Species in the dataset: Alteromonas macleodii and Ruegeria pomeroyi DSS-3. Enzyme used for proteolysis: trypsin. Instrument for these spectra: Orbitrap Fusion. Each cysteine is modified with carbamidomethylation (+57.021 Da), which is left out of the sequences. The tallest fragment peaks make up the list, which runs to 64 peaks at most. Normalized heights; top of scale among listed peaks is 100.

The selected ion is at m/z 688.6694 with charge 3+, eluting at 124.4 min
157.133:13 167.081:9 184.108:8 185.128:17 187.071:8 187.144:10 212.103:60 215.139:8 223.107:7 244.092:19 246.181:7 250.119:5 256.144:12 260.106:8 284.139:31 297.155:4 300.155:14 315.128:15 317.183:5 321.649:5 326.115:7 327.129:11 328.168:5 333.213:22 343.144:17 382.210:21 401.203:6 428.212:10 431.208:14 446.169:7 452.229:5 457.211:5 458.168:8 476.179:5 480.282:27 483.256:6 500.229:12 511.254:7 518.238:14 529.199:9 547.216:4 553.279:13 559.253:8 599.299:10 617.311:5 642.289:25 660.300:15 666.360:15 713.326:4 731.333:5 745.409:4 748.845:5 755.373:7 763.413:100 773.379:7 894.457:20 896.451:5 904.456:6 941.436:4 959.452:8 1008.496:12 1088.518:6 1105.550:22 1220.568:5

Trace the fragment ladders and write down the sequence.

The precursor ion at m/z 688.6694 carries charge 3+, so its neutral mass is 2062.986 Da.

The y ions, taken from the C-terminus, build up from water plus a proton (19.018):
y2 246.181: +227.163 = a gap that could be K + V
y3 333.213: +87.032 = S
y4 480.282: +147.069 = F
y5 666.360: +186.078 = W
y6 763.413: +97.053 = P
y7 894.457: +131.044 = M
y8 1008.496: +114.039 = N
y9 1105.550: +97.054 = P
y10 1220.568: +115.018 = D
Taking the last y ion from MH+ leaves 843.43 = an open gap

b ladder as read from the N-terminus, with a proton (1.007) as the base:
b2 185.128: +184.121 = a gap that could be A + L/I
b3 300.155: +115.027 = D
b4 428.212: +128.057 = Q
b5 559.253: +131.041 = M
b6 660.300: +101.047 = T
b7 773.379: +113.079 = L/I
b? 959.452: +186.073 = a gap that could be W, or A + D, or E + G

Joining the ladders at b 773.379 and y 1220.568: 71.05 = A

Partial sequence: {184.121}DQMTLADPNMPWFS{227.163}. L = Leu or Ile.

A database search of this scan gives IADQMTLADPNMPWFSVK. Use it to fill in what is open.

184.121: IA, 184.121 by calculation
227.163: VK, 227.163 by calculation
Total: 2062.986 Da calculated, 2062.986 Da from the precursor.

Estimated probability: 99%
Explained peaks: a2+ (157.13); internal PN-CO (184.11); b2+ (185.13); internal AD (187.07); internal TL-CO (187.14); internal PN (212.10); internal TL (215.14); internal DQ (244.09); y2+ (246.18); internal PW-CO (256.14); internal QM (260.11); internal PW (284.14); b3+ (300.16); internal ADQ (315.13); internal DPN (327.13); y3+ (333.21); internal PNM (343.14); y6++ (382.21); internal TLAD (401.20); b4+ (428.21); internal PWF (431.21); internal ADQM (446.17); internal DPNM (458.17); internal DQMT (476.18); y4+ (480.28); internal PWFS (518.24); y9++ (553.28); b5+ (559.25); internal PWFSV (617.31); b6-H2O+ (642.29); b6+ (660.30); y5+ (666.36); y6-H2O+ (745.41); b7-H2O+ (755.37); y6+ (763.41); b7+ (773.38); y7+ (894.46); b9-H2O+ (941.44); b9+ (959.45); y8+ (1008.50); y9-NH3+ (1088.52); y9+ (1105.55); y10+ (1220.57)